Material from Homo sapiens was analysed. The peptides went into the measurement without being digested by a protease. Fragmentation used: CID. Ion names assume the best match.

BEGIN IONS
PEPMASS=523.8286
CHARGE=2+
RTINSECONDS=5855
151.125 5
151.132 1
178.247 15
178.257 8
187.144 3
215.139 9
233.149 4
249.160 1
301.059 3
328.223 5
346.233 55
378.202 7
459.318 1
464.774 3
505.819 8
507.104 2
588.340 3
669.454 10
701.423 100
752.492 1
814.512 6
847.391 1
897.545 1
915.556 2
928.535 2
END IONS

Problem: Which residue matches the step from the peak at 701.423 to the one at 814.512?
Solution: gap=113.089; residue=leucine or isoleucine (L/I); residue mass=113.084

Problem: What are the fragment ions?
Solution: 215.139 (y2-H2O), 233.149 (y2), 249.160 (a2), 328.223 (y3-H2O), 346.233 (y3), 378.202 (b3), 459.318 (y4), 588.340 (b5), 669.454 (y6), 701.423 (b6), 752.492 (y7-H2O), 814.512 (b7), 897.545 (b8-H2O), 915.556 (b8)

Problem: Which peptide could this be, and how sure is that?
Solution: YLTPLILTL, high